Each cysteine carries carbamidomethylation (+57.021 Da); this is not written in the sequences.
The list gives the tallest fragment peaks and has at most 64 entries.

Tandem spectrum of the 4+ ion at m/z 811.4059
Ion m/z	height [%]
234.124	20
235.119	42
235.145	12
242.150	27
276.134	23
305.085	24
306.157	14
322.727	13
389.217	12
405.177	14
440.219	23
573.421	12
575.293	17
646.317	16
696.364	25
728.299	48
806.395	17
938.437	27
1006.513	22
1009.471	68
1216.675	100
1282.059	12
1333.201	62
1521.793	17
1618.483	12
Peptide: EFADHGAPLALGSDAPTAPHAPLPNVYVGTTR [60%]
Peaks accounted for: {"int. PH": 235.12, "int. ALG": 242.15, "int. APH": 306.16, "y7-H2O^2+": 389.22, "int. PTAPHA": 575.29, "y6": 696.36, "b7": 728.30, "b9": 938.44, "y9": 1006.51, "b10": 1009.47, "y11": 1216.68, "y14": 1521.79}

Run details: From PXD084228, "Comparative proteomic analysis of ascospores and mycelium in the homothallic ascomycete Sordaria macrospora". The sample comes from Sordaria macrospora. The sample: genotype: wild type; medium: SWG medium. Enzymatic digestion was performed using trypsin. Mass spectrometer Q Exactive HF, fragmentation HCD.